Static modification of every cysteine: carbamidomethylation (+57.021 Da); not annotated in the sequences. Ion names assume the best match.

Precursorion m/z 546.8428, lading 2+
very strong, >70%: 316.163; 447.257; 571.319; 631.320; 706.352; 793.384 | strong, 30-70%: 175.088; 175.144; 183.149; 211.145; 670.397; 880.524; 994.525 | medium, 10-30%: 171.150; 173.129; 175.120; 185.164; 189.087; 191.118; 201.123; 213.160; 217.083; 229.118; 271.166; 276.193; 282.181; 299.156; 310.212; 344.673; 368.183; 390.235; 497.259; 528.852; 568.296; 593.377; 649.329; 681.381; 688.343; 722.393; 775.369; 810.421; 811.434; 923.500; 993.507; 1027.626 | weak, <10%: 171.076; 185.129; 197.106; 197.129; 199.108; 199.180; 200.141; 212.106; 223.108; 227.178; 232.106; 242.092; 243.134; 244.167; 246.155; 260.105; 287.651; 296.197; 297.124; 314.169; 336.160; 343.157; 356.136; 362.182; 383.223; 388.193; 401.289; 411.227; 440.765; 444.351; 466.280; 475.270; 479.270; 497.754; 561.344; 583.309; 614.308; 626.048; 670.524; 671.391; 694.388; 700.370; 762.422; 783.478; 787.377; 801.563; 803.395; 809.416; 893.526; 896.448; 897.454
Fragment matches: 175.120 = y1 +R, 571.319 = y5, 670.397 = y6 +V, 783.478 = y7 +I, 880.524 = y8 +P, 440.765 = y8(2+), 213.160 = b2 +LV, 310.212 = b3 +P, 185.164 = a2
Rank 1: LVPIVPGIER 90%
Error: +0.7 ppm; Share of listed intensity explained: 14%; Backbone bonds with an ion: 5 of 9; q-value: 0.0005; Precursor neutral mass: 1091.671 Da; Order not shown by the fragments: L1-V2, P6-E9

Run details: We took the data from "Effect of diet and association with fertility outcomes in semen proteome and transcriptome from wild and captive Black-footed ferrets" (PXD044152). The biological source of the sample is Mustela nigripes. Experimental condition: material: semen (pooled by diet group); method: C18 nanoLC 60 min, Orbitrap Exploris 480, data-dependent acquisition. Protein digestion was performed with trypsin.